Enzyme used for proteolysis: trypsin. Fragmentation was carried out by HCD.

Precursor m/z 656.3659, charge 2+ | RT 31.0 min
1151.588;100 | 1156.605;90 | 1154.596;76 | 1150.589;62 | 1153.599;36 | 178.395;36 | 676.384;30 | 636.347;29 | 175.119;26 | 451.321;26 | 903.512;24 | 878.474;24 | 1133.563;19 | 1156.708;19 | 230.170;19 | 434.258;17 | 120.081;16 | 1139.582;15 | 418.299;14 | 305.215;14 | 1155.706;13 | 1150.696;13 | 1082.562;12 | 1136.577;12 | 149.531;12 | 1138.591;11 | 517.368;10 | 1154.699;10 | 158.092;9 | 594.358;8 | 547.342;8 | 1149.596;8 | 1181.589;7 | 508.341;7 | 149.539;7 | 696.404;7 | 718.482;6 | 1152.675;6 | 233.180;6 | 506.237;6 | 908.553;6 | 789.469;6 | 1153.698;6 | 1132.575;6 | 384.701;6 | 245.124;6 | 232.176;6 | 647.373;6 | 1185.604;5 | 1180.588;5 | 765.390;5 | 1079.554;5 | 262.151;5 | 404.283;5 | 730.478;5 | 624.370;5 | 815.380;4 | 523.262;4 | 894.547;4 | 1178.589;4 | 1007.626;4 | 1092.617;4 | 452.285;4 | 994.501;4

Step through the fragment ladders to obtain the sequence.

Since the precursor at m/z 656.3659 has charge 2+, its neutral mass is 1310.717 Da.

y ladder, read from the C-terminal end, beginning with water plus a proton (19.018):
y1 175.119: +156.101 = R
y2 262.151: +87.032 = S
y4 523.262: +261.111 = a gap that could be F + N
y5 636.347: +113.085 = L/I
y6 765.390: +129.043 = E
y7 878.474: +113.084 = L/I
From the end of the y ladder to the whole peptide (MH+): 433.25 = E with the terminal +304.21

Take a proton (1.007) as the start and read the b series from the N-terminus:
b1 434.258: +433.251 = E with the terminal +304.21
b2 547.342: +113.084 = L/I
b3 676.384: +129.042 = E
b4 789.469: +113.085 = L/I
b5 903.512: +114.043 = N
Between the last b ion and the whole peptide (MH+ - H2O): 390.20 = an open gap

Joining the ladders at b 903.512 and y 262.151: 147.07 = F

Sequence matched: [+304.2071]-ELELNFSR (theoretical mass 1310.716 Da). Caveat: nothing in these steps tells L from I.

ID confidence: 99%
Ion assignments:
  120.081 imm. F
  158.092 y1-NH3
  175.119 y1
  245.124 y2-NH3
  262.151 y2
  305.215 whole tag
  434.258 b1
  506.237 y4-NH3
  523.262 y4
  547.342 b2
  636.347 y5
  676.384 b3
  765.390 y6
  789.469 b4
  878.474 y7
  903.512 b5